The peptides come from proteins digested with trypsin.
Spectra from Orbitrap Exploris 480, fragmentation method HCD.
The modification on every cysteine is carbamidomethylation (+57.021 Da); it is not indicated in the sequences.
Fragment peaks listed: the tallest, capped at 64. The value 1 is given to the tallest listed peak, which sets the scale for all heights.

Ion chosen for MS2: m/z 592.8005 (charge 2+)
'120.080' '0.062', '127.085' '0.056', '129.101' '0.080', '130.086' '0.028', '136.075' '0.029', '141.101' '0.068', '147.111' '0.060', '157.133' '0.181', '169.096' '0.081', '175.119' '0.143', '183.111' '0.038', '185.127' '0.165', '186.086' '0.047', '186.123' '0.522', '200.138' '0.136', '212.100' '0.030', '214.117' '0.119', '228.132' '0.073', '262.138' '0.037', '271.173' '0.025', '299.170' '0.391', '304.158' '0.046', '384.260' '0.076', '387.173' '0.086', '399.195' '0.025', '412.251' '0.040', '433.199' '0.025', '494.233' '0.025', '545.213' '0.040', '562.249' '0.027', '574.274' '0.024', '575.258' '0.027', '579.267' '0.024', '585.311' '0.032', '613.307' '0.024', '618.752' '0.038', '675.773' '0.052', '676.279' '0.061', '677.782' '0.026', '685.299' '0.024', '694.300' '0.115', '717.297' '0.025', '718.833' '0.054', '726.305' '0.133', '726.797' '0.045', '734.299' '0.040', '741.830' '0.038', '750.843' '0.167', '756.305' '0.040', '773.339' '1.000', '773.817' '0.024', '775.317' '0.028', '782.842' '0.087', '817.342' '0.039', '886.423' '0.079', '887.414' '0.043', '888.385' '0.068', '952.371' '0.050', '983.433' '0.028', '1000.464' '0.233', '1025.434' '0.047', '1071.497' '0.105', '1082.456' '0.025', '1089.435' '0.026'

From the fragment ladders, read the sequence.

Precursor: m/z 592.8005; charge: 2+; neutral mass: 1183.586 Da.

We read the y series from the C-terminus, starting from water plus a proton (19.018):
y1 175.119: +156.101 = R
y2 304.158: +129.039 = E
y3 433.199: +129.041 = E
y4 562.249: +129.050 = E
y5 676.279: +114.030 = N
y6 773.339: +97.060 = P
y7 886.423: +113.084 = L/I
y8 1000.464: +114.041 = N
y9 1071.497: +71.033 = A
Whole peptide (MH+) minus the last y ion: 113.10 = L/I

For the b series, read from the N-terminus and start from a proton (1.007):
b2 185.127: +184.120 = tentatively A + L/I, order unknown
b3 299.170: +114.043 = N
b4 412.251: +113.081 = L/I

Match = IANLPNEEER, mass (calc.) = 1183.583 Da. Telling L from I takes more than these masses.

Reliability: near certain, 99%
Assignments: 157.13 a2 | 175.12 y1 | 185.13 b2 | 186.09 int(AN) | 200.14 int(NL-CO) | 212.10 int(PN) | 228.13 int(NL) | 271.17 a3 | 299.17 b3 | 304.16 y2 | 384.26 a4 | 387.17 y6 2+ | 412.25 b4 | 433.20 y3 | 545.21 y4-NH3 | 562.25 y4 | 676.28 y5 | 756.31 y6-NH3 | 773.34 y6 | 886.42 y7 | 983.43 y8-NH3 | 1000.46 y8 | 1071.50 y9